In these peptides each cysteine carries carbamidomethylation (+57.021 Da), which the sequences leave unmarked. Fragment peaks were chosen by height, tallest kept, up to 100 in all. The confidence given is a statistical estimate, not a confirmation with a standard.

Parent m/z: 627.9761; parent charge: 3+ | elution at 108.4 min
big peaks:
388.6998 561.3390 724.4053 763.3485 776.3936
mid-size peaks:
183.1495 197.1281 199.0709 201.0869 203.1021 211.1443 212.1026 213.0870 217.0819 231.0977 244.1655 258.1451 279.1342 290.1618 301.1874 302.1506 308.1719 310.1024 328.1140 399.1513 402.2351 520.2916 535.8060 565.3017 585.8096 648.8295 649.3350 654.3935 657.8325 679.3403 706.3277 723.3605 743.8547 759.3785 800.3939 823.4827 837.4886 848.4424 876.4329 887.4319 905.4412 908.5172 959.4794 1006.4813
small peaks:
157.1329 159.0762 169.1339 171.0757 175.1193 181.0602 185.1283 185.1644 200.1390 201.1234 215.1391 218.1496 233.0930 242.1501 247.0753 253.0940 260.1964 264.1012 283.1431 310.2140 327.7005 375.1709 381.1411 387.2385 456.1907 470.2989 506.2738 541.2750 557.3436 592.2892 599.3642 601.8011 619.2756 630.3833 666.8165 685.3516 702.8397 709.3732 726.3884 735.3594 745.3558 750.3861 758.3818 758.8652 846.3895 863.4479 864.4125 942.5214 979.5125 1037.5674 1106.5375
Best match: GLHPWDGITEPNYTGPK (near certain, 99%)
Modifications: none; Molecular formula: C86H124N22O26; Share of listed intensity explained: 46%; Cleavages seen: 11 of 16; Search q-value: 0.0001; From protein: Hydrogenase large subunit (mbhL1, O66895); Residues: 383-399; Order not shown by the fragments: G1-H3, P4-D6, P16-K17
Annotation:
| m/z | ion |
|---|---|
| 159.0762 | int TG |
| 197.1281 | int IT-H2O |
| 203.1021 | int TE-CO |
| 212.1026 | int PN |
| 213.0870 | int TE-H2O |
| 215.1391 | int IT |
| 231.0977 | int TE |
| 244.1655 | y2 |
| 290.1618 | b3-H2O |
| 301.1874 | y3 |
| 308.1719 | b3 |
| 388.6998 | y7^2 |
| 402.2351 | y4 |
| 456.1907 | int PWDG |
| 565.3017 | y5 |
| 679.3403 | y6 |
| 706.3277 | b6 |
| 735.3594 | a7 |
| 758.3818 | y7-H2O |
| 763.3485 | b7 |
| 776.3936 | y7 |
| 848.4424 | a8 |
| 876.4329 | b8 |
| 887.4319 | y8-H2O |
| 905.4412 | y8 |
| 959.4794 | b9-H2O |
| 1006.4813 | y9 |
| 1106.5375 | b10 |

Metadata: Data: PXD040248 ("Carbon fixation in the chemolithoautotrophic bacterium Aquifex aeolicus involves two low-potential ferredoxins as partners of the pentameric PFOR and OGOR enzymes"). The sample was taken from Aquifex aeolicus. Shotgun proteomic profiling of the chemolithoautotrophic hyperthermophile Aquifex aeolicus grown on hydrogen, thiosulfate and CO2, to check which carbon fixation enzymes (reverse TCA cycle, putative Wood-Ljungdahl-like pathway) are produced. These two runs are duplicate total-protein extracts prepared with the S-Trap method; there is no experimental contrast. Sample details: strain: VF5; material: cells; medium: SME mineral medium with thiosulfate under H2/CO2; time: late exponential phase; extract: total protein extract (5% SDS), S-Trap digestion. The proteins had been digested by trypsin. Spectra were acquired by HCD fragmentation; the instrument was Q Exactive.